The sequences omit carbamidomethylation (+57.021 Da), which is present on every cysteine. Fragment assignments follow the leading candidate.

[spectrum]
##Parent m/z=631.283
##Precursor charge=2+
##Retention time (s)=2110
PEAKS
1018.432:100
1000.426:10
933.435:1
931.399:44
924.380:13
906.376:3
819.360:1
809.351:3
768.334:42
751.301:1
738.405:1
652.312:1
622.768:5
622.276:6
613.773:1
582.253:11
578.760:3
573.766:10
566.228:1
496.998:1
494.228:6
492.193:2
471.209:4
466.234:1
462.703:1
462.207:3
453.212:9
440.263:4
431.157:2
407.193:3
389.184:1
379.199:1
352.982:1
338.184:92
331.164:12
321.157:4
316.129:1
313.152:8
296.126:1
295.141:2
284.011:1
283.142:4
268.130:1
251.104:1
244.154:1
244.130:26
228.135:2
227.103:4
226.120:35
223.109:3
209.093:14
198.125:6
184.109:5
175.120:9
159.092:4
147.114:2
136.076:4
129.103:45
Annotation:
136.076	Y immonium
159.092	W immonium
175.120	y1
223.109	int(SY-CO)
226.120	b2-H2O
227.103	b2-NH3
244.130	b2
251.104	int(SY)
313.152	b3-H2O
316.129	int(WE)
321.157	y2-NH3
331.164	b3
338.184	y2
379.199	int(KSY)
431.157	int(WED)
453.212	y3
466.234	a4
494.228	b4
566.228	int(SYWE)
573.766	y8 2+
582.253	y4
622.276	precursor-H2O 2+
622.768	precursor-NH3 2+
751.301	y5-NH3
768.334	y5
809.351	b6
906.376	b7-H2O
924.380	b7
931.399	y6
1000.426	y7-H2O
1018.432	y7
Leading candidate: DKSYWEDYR (high, 99%)
PTMs: none | Explained intensity: 81% | Protein match: Choline transporter-like protein 5 (SLC44A5, Q8NCS7) | Position in protein: 138-146 | Residues whose order the peaks leave open: none

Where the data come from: Organism: Homo sapiens. For digestion, trypsin was used. Fragmentation type: HCD.